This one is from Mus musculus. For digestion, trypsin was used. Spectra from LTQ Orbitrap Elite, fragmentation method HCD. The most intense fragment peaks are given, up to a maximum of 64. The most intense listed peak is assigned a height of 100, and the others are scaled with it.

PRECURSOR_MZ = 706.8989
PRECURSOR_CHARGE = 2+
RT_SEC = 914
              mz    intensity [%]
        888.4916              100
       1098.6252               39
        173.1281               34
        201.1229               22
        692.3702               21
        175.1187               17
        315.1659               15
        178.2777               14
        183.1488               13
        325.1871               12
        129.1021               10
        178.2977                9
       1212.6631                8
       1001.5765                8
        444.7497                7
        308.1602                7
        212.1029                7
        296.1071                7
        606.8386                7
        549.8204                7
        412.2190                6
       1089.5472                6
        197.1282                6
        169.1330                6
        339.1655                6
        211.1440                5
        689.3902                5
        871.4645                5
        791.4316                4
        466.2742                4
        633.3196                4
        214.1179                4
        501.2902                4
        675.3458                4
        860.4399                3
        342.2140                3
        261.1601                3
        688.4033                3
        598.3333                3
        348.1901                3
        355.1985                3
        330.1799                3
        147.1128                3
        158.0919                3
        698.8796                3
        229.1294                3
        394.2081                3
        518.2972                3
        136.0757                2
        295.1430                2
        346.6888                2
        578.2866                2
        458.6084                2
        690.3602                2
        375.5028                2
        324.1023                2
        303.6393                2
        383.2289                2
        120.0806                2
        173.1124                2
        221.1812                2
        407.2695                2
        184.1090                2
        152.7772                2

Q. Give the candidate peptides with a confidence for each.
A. TVNPLPVPEKYR
Estimated confidence: almost certain, 99%
Other candidates: none

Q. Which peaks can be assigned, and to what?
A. 136.0757 [Imm-Y] | 158.0919 [y1-NH3] | 169.1330 [PV-CO internal] | 173.1281 [a2] | 175.1187 [y1] | 183.1488 [PL-CO internal] | 184.1090 [NP-CO internal] | 197.1282 [PV internal] | 201.1229 [b2] | 211.1440 [PL internal] | 212.1029 [NP internal] | 214.1179 [VN internal] | 315.1659 [b3] | 325.1871 [NPL internal] | 355.1985 [PEK internal] | 394.2081 [b4-H2O] | 412.2190 [b4] | 444.7497 [y7++] | 466.2742 [y3] | 501.2902 [y8++] | 549.8204 [y9++] | 578.2866 [y4-NH3] | 606.8386 [y10++] | 675.3458 [y5-NH3] | 692.3702 [y5] | 791.4316 [y6] | 871.4645 [y7-NH3] | 888.4916 [y7] | 1001.5765 [y8] | 1098.6252 [y9] | 1212.6631 [y10]

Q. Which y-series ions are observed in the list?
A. y1, y3, y5, y6, y7, y8, y9 and y10.

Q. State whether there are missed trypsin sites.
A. After K10; 1 in total.